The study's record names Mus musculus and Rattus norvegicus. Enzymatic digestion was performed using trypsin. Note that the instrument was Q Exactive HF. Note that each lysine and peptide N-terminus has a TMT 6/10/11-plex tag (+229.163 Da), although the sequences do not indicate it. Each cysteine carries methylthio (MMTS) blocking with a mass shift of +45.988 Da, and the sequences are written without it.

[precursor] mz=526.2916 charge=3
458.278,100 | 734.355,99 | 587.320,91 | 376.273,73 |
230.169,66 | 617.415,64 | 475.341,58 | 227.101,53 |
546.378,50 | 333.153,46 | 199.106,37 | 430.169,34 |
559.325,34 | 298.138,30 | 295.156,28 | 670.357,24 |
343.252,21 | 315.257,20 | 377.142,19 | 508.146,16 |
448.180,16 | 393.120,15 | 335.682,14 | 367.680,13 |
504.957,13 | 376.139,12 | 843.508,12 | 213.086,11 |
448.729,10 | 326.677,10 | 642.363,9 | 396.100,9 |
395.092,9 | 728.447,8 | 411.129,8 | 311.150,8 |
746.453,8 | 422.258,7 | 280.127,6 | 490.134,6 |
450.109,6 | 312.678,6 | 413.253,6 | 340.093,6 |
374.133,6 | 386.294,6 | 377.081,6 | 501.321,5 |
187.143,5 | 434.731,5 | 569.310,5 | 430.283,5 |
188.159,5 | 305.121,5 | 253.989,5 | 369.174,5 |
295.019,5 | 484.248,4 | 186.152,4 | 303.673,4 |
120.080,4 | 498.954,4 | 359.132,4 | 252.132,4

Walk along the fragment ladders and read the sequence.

From precursor m/z 526.2916 and charge 3+, the neutral mass comes to 1575.853 Da.

The y series is read from the C-terminus and starts from water plus a proton (19.018):
y1 376.273: +357.255 = K(+229.16)
y2 475.341: +99.068 = V
y3 546.378: +71.037 = A
y4 617.415: +71.037 = A
y5 746.453: +129.038 = E
y6 843.508: +97.055 = P
What is left from the last y ion to MH+: 733.35 = an unread stretch

We read the b series from the N-terminus, starting from a proton (1.007):
b1 343.252: +342.245 = L/I with the terminal +229.16
b2 458.278: +115.026 = D
b3 587.320: +129.042 = E
b4 734.355: +147.035 = M(+15.99)

Peptide match IDEM[+15.9949]PEAAVK; calc. mass 1575.858 Da. Telling L from I takes more than these masses.

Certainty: 99%
Fragment annotation: 376.273 -> y(1)+; 475.341 -> y(2)+; 546.378 -> y(3)+; 617.415 -> y(4)+; 746.453 -> y(5)+; 843.508 -> y(6)+; 422.258 -> y(6)++; 343.252 -> b(1)+; 458.278 -> b(2)+; 587.320 -> b(3)+; 734.355 -> b(4)+; 728.447 -> y(5)-H2O+; 413.253 -> y(6)-H2O++; 569.310 -> b(3)-H2O+; 670.357 -> b(4)-CH4SO+; 315.257 -> a(1)+; 430.283 -> a(2)+; 559.325 -> a(3)+; 504.957 -> parent-CH4SO+++; 199.106 -> internal PE-CO; 227.101 -> internal PE; 280.127 -> internal PEA-H2O; 298.138 -> internal PEA; 369.174 -> internal PEAA; 374.133 -> internal EM[+15.9949]P; 230.169 -> intact tag